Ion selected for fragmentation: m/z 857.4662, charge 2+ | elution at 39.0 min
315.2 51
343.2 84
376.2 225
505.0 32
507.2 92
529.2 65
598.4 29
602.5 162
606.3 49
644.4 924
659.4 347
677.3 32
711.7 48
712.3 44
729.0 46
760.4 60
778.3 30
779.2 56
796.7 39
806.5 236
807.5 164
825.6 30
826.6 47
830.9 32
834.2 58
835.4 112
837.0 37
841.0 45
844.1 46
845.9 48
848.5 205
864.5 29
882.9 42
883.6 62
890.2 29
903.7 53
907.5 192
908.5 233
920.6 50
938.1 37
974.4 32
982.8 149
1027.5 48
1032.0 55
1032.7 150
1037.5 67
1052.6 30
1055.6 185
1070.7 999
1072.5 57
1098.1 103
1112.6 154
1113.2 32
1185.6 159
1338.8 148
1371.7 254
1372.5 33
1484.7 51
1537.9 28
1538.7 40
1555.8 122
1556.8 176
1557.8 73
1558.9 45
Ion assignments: y1 +K(tmt) 376.2; y3 +PE 602.5; y4 +G 659.4; y5 +F 806.5; y6 +T 907.5; y7 +Y 1070.7; y8 +D 1185.6; y9 +W 1371.7; b1 +(tmt)-L 343.2; b2 +W 529.2; b3 +D 644.4; b5 +YT 908.5; b6 +F 1055.6; b7 +G 1112.6; b9 +PE 1338.8; y7-H2O 1052.6; b6-H2O 1037.5; a1 315.2; precursor-H2O^2+ 848.5; y9 iso1 1372.5
Match: (tmt)-LWDYTFGPEK(tmt)
ID confidence: 0.99
Chemical formula: C77[13C]8H122N14[15N]2O21
Monoisotopic mass: 1712.9180 Da
Precursor mass error: -0.1 ppm
Intensity explained: 64%
Backbone bonds with an ion: 8 of 9
Protein: Actin-related protein 2 (ACTR2, P61160)
Observed mass: 1712.918 Da
Specificity: one end was not made by the enzyme
Stretches of unproven order: P8-E9

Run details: Sample from Homo sapiens. Recorded for this sample: material: cell line lysate. The proteins were cleaved with trypsin. Instrument and fragmentation method: Orbitrap Fusion, CID. Fragments were measured at unit resolution, so match them within 0.5 m/z.